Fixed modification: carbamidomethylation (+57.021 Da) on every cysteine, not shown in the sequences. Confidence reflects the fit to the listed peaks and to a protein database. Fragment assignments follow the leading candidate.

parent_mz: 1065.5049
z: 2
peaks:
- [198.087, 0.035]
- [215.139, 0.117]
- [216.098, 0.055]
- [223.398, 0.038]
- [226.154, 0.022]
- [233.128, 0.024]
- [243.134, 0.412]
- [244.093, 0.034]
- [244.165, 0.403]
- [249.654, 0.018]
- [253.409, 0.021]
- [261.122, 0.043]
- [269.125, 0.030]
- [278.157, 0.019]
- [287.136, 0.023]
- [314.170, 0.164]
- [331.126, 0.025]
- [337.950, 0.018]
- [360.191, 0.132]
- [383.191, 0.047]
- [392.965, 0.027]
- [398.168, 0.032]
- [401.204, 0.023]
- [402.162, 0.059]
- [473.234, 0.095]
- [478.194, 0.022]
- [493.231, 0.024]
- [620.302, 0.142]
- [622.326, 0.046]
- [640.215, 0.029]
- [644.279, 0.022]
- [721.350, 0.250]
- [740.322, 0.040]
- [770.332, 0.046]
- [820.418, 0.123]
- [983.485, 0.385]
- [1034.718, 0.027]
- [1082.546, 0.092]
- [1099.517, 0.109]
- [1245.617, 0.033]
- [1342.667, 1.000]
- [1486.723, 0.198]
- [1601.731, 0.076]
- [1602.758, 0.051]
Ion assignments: 198.09 [internal SQ-H2O], 215.14 [a2], 216.10 [internal SQ], 226.15 [y2-H2O], 233.13 [internal PY-CO], 243.13 [b2], 244.09 [internal QD], 244.17 [y2], 261.12 [internal PY], 269.13 [internal ASQ-H2O], 287.14 [internal ASQ], 314.17 [b3], 331.13 [internal SQD], 360.19 [internal PYV], 383.19 [b4-H2O], 401.20 [b4], 402.16 [internal ASQD], 473.23 [y4], 478.19 [internal TFND], 620.30 [y5], 622.33 [internal PYVYV], 644.28 [b6], 721.35 [y6], 770.33 [b8-H2O], 820.42 [y7], 983.49 [y8], 1082.55 [y9], 1245.62 [y10], 1342.67 [y11], 1486.72 [y13], 1601.73 [y14]
Ranked matches:
1. IEASQDGSPYVYVTFNDPK | very high
Modified residues: none | Protein: Arcadin 1 domain-containing protein (NVIE_006480, A0A060HNT5)

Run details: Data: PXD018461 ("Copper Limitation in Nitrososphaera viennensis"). Sample species: Nitrososphaera viennensis EN76. The sample: strain: EN76; material: cells; treatment: copper limitation (TETA chelator); time: 13 days; extract: TRIzol protein extract. Proteins were subjected to digestion with trypsin. Instrument = Q Exactive Plus. These are deconvoluted peaks, so an ion of higher charge, the precursor included, can appear at its 1+ m/z.